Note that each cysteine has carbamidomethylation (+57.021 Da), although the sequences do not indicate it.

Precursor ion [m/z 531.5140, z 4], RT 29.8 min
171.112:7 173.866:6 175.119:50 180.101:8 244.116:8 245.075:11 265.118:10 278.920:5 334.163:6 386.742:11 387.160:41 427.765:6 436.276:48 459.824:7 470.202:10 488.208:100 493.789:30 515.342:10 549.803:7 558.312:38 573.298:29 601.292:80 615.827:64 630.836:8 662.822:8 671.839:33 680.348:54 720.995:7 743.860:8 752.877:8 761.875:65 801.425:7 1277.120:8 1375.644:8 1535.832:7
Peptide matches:
  RDDTIYEDEDVKEAIRR 99%
Chemical formula: C88H143N27O34 | Organism: Homo sapiens | Observed mass: 2122.027 Da
Peak assignments: 175.119 = y1 | 245.075 = int(ED) | 386.742 = y6++ | 387.160 = b3 | 427.765 = y7-NH3++ | 436.276 = y7++ | 470.202 = b4-H2O | 488.208 = b4 | 493.789 = y8++ | 515.342 = y4 | 549.803 = y9-NH3++ | 558.312 = y9++ | 573.298 = a5 | 601.292 = b5 | 615.827 = y10++ | 671.839 = y11-NH3++ | 680.348 = y11++ | 752.877 = y12-H2O++ | 761.875 = y12++

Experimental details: Sample from Homo sapiens. Experimental condition: clinical group: rheumatoid arthritis; material: CD14+ monocytes; treatment: tocilizumab; time: 4 months; method: LC-MS/MS Q Exactive. The spectra were recorded with HCD fragmentation.